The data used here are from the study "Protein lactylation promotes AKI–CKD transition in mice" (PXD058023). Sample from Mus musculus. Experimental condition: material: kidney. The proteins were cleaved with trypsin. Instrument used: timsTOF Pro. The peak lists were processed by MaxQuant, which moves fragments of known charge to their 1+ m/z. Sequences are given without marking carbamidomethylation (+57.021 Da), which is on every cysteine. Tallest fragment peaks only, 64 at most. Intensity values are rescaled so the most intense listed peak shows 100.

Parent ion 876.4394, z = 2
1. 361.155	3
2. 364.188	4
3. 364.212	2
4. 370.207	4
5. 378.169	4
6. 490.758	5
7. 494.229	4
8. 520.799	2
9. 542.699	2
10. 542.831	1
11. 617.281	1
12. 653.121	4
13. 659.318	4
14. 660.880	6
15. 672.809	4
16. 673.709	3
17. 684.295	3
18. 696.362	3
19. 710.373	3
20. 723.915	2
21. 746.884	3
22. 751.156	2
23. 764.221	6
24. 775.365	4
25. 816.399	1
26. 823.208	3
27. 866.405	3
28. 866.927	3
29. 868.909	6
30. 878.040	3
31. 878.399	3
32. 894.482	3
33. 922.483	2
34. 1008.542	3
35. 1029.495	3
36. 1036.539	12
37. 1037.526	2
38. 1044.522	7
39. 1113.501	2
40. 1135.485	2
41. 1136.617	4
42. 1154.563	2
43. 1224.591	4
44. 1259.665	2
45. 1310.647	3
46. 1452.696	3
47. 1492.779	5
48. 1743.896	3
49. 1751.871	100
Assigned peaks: 494.229 [y4] | 922.483 [y7 +TLK(+86.04)] | 1036.539 [y8 +N] | 696.362 [y11^2+ +QQV] | 1492.779 [y12 +T] | 746.884 [y12^2+] | 361.155 [b3 +MQT] | 617.281 [b5 +QQ] | 1044.522 [b9] | 1751.871 [precursor]
Assignment: MQTQQVNTLK(+86.04)MSEK - favoured, 65%; or MQTQQVNTLKMSEK(+86.04) - outside chance, 20%
Same sequence; the site is what is uncertain.
Protein: Rho-associated protein kinase 2 (Rock2, P70336)